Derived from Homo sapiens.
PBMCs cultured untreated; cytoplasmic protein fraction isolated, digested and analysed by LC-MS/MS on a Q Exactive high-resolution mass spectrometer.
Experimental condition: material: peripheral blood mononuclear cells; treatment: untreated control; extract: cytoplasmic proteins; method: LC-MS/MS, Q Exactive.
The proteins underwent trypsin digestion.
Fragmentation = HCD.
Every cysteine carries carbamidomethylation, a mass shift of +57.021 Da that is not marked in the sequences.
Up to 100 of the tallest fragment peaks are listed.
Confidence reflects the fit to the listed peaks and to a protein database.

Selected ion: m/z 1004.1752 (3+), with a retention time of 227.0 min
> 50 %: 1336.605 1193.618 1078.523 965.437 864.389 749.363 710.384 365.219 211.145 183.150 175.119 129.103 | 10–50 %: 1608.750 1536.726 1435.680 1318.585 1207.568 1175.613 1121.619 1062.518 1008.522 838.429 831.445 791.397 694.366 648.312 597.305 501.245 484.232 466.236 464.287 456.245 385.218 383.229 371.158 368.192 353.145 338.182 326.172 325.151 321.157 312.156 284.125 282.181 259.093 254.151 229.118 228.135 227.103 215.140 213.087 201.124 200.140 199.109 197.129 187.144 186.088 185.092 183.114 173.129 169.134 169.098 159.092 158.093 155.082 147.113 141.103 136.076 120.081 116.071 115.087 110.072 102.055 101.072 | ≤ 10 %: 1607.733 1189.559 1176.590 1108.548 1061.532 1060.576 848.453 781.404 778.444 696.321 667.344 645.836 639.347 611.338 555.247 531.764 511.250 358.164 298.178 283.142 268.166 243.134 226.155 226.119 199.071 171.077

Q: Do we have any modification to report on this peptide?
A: No, none.

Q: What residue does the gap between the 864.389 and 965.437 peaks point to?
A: Spacing 101.048 -> threonine (T), residue mass 101.048.

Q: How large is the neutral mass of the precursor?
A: Subtract 1.00728 from the m/z and multiply the result by 3: 3009.504 Da.

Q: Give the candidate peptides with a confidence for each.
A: AKGQPDLPEGSLPIATVEELTDTFYYR [0.99]

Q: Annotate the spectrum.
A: y5 = 749.363, int(LP-CO) = 183.150, y7 = 965.437, y10 = 1336.605, int(LP) = 211.145, y6 = 864.389, b12 = 1193.618, b7 = 710.384, y1 = 175.119, y8 = 1078.523, imm. F = 120.081, imm. Y = 136.076, int(PD) = 213.087, int(PIA) = 282.181, int(PE) = 227.103, y2 = 338.182, y9 = 1207.568, int(PEG) = 284.125, y4 = 648.312, y3 = 501.245, int(SL) = 201.124, int(PDL) = 326.172, int(SL-CO) = 173.129, int(DL) = 229.118, int(PE-CO) = 199.109, b11-H2O = 1062.518, b12-H2O = 1175.613, y11 = 1435.680, b2-NH3 = 183.114, b2 = 200.140, imm. E = 102.055, int(LT) = 215.140, int(LT-H2O) = 197.129, imm. Q = 101.072, y2-NH3 = 321.157, b4 = 385.218, y12 = 1536.726, int(PEGS) = 371.158, int(EE) = 259.093, b6 = 597.305, y1-NH3 = 158.093, int(PIAT) = 383.229, int(PD-CO) = 185.092, b4-NH3 = 368.192, y10-H2O = 1318.585, int(GQ) = 186.088, int(LT-CO) = 187.144, b12-NH3 = 1176.590, int(PIATVE) = 611.338, int(VEE) = 358.164, b13²⁺ = 645.836, int(EL) = 243.134, int(QP) = 226.119, b11-H2O²⁺ = 531.764, int(GQP) = 283.142, y9-H2O = 1189.559, int(SLP) = 298.178

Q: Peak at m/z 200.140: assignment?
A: Ion: b2. m/z: 200.140. Corresponds to the first 2 residues (AK), charge 1+.